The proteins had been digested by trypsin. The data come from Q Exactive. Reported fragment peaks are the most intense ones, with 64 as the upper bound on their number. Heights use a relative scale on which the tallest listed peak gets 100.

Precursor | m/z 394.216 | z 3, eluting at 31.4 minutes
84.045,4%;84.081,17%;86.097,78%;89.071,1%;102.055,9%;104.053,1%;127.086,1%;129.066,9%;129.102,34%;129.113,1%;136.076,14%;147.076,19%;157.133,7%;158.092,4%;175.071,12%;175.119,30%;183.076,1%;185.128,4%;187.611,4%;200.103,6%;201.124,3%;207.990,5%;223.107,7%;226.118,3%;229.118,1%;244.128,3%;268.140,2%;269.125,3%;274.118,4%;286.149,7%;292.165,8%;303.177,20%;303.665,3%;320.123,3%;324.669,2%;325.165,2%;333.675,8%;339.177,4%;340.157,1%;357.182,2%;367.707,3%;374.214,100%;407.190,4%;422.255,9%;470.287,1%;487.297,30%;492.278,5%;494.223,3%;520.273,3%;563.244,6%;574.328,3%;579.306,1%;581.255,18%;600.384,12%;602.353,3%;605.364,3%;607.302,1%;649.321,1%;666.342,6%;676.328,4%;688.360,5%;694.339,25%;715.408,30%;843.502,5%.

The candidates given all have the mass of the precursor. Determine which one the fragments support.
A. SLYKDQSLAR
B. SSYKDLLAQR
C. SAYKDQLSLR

Choice B, SSYKDLLAQR.

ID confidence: 99%
Fragment ions: imm. Q-NH3 (84.045), imm. K-NH3 (84.081), imm. L/I (86.097), imm. R (129.113), imm. Y (136.076), a(2) (147.076), int(LA-CO) (157.133), y(1)-NH3 (158.092), b(2) (175.071), y(1) (175.119), int(LA) (185.128), y(3)++ (187.611), int(AQ) (200.103), int(DL-CO) (201.124), int(DL) (229.118), int(KD) (244.128), y(2)-NH3 (286.149), int(YK) (292.165), y(2) (303.177), b(3)-H2O (320.123), y(3) (374.214), int(YKD) (407.190), y(7)++ (422.255), y(4) (487.297), int(SYKD) (494.223), int(YKDL) (520.273), b(5)-H2O (563.244), b(5) (581.255), y(5) (600.384), a(6) (666.342), b(6)-H2O (676.328), b(6) (694.339), y(6) (715.408), y(7) (843.502)